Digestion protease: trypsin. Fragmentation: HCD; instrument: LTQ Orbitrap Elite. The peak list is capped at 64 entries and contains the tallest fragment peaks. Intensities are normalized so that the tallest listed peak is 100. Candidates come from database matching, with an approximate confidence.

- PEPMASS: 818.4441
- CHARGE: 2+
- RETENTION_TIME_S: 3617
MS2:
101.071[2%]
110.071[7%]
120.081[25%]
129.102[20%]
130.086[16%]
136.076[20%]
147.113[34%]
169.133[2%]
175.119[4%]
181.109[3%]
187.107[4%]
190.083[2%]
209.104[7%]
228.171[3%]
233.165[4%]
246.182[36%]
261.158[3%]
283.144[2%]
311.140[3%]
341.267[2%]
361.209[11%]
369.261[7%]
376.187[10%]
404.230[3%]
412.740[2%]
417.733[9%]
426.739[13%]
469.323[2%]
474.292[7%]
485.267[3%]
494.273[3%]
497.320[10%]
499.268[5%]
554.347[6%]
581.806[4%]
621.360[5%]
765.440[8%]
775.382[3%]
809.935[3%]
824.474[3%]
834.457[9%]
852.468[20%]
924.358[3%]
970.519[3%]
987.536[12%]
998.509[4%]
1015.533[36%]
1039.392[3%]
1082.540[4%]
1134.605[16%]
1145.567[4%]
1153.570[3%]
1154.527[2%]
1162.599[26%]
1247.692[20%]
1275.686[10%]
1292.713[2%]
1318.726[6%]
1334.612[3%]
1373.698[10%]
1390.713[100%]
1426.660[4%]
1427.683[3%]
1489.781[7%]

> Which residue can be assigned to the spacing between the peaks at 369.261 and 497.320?
Observed 128.059, residue mass 128.059, matched to glutamine (Q).

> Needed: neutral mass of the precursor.
1634.874 Da [(m/z − 1.00728) × 2].

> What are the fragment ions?
  147.113 y1 +K
  246.182 y2 +V
  361.209 y3 +D
  474.292 y4 +L
  621.360 y5 +F
  369.261 b3 +RLV
  497.320 b4 +Q
  554.347 b5 +G
  765.440 b7 +PN
  852.468 b8 +S
  426.739 b8++
  1015.533 b9 +Y
  1162.599 b10 +F
  581.806 b10++
  1275.686 b11 +L
  1390.713 b12 +D
  1489.781 b13 +V
  129.102 y1-H2O
  130.086 y1-NH3
  228.171 y2-H2O
  834.457 b8-H2O
  417.733 b8-H2O++
  998.509 b9-NH3
  499.268 b9-H2O++
  1145.567 b10-NH3
  1373.698 b12-NH3
  341.267 a3
  469.323 a4
  824.474 a8
  987.536 a9
  1134.605 a10
  1247.692 a11
  809.935 precursor-NH3++
  233.165 FL-CO internal
  261.158 FL internal
  283.144 YF-CO internal
  311.140 YF internal
  376.187 FLD internal
  101.071 Imm-Q
  120.081 Imm-F
  136.076 Imm-Y

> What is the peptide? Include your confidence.
RLVQGPNSYFLDVK, very high

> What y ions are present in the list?
y1, y2, y3, y4 and y5.

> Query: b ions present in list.
b3, b4, b5, b7, b8, b9, b10, b11, b12 and b13.

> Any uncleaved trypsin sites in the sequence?
1, located after R1.